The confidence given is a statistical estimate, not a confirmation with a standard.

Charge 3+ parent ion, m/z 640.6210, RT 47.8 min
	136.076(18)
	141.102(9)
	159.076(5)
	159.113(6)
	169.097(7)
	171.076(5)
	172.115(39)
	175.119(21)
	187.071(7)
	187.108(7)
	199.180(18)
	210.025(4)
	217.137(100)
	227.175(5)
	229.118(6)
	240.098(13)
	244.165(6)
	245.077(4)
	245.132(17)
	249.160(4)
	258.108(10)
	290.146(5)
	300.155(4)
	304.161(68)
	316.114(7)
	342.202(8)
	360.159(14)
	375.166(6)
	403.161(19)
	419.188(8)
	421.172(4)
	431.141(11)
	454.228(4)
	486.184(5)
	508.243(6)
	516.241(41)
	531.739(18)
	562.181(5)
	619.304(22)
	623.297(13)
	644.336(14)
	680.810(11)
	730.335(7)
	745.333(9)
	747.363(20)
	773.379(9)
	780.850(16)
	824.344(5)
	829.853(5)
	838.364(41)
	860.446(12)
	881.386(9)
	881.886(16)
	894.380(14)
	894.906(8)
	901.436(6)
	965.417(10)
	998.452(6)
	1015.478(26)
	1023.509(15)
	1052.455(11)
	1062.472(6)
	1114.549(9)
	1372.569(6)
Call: MLDAEDMVNQEKPDER (prob. 99%)
Theoretical neutral mass: 1918.8401 Da | Precursor mass error: +0.6 ppm | Backbone bonds with an ion: 15 of 15 | Protein's organism: Porites lobata | Measured neutral mass: 1918.841 Da
Peaks accounted for: a2 at 217.137; y2 at 304.161; y14^2 at 838.364; y4 at 516.241; y8 at 1015.478; y1 at 175.119; b2 at 245.132; y13^2 at 780.850; b3 at 360.159; y5 at 644.336; y10^2 at 623.297; QE-H2O internal at 240.098; y11^2 at 680.810; DAED internal at 431.141; QE internal at 258.108; y12^2 at 745.333; y9 at 1114.549; y6 at 773.379; y15^2 at 894.906; y3 at 419.188; DA internal at 187.071; DAE internal at 316.114; y7 at 901.436; y8^2 at 508.243; y8-NH3 at 998.452; LD internal at 229.118; y14-NH3^2 at 829.853; DA-CO internal at 159.076; ED internal at 245.077; LDA internal at 300.155

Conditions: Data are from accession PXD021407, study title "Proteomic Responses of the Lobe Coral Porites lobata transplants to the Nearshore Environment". Biological source: Porites lobata. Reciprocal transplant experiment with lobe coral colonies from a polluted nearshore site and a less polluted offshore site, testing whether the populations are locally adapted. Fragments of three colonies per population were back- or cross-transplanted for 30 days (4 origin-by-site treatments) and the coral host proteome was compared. Sample details: material: coral fragment; extract: host S9 post-mitochondrial protein fraction, tryptic digest. Peptides were produced with trypsin as the protease. Fragmentation by HCD; spectra measured on Q Exactive.